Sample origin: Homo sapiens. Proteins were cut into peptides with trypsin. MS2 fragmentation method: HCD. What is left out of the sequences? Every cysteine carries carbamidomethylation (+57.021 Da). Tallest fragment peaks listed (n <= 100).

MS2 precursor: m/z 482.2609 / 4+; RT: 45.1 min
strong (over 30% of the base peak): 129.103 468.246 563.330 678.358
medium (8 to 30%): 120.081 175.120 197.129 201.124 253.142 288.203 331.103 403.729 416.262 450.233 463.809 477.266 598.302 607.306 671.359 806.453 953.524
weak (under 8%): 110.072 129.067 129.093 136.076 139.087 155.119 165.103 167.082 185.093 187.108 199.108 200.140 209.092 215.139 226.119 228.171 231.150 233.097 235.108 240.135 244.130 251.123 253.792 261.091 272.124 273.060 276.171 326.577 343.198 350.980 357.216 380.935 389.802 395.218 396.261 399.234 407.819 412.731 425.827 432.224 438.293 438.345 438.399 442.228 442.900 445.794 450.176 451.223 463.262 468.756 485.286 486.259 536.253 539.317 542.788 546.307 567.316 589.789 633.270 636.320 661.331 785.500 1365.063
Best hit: EIKDVKEMFKDFQLR
Est. probability: 0.99
Alternatives: -
Calculated mass: 1925.0081 Da; Precursor error: +3.3 ppm; Matched intensity: 55%; Bond coverage: 11 of 14; Protein match: Disabled homolog 2 (DAB2, P98082); Species: Homo sapiens; Measured neutral mass: 1925.014 Da; Residues the ladder does not order: E1-D4
Fragment matches:
120.081: immonium F
175.120: y1
215.139: a2
228.171: int(VK)
233.097: int(EM-CO)
244.130: int(KD)
261.091: int(EM)
276.171: int(FK)
288.203: y2
343.198: int(KDV)
357.216: b6 2+
395.218: y6-NH3 2+
399.234: y3-NH3
403.729: y6 2+
412.731: b7-H2O 2+
416.262: y3
468.246: b4-H2O
468.756: y7-NH3 2+
477.266: y7 2+
486.259: b4
536.253: int(KEMF)
542.788: y8 2+
546.307: y4-NH3
563.330: y4
567.316: b5-H2O
598.302: y9-H2O 2+
607.306: y9 2+
661.331: y5-NH3
671.359: y10 2+
678.358: y5
806.453: y6
953.524: y7